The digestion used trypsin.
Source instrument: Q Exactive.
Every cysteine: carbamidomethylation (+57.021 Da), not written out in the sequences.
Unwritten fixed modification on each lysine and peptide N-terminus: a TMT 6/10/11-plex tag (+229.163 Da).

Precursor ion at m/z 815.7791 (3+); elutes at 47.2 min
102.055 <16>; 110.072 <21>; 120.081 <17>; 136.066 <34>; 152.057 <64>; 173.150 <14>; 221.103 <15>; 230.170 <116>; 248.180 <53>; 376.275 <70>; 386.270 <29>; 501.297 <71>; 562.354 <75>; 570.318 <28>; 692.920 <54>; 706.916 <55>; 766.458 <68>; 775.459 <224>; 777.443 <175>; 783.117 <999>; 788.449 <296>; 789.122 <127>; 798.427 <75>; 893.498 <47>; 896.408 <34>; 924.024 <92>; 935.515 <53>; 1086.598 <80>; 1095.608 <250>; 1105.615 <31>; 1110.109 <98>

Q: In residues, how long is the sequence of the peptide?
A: Number of residues: 14.

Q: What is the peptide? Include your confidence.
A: RDS(ph)LDKSGLFPEWK
How sure: secure, 99%

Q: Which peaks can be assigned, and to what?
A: y1 at 376.275; y2 at 562.354; y4 at 788.449; y5 at 935.515; y7 at 1105.615; y9^2 at 775.459; b1 at 386.270; b2 at 501.297; b5 at 896.408; y9-H2O^2 at 766.458; y12-H3PO4^2 at 924.024; b3-H3PO4 at 570.318; b5-H3PO4 at 798.427; b9-H3PO4^2 at 706.916; b12-H3PO4^2 at 893.498; prec-H3PO4^3 at 783.117; immonium E at 102.055; immonium F at 120.081; cleaved tag at 230.170

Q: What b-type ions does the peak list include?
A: b1, b2 and b5.

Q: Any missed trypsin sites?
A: 2 in total, after R1 and K6.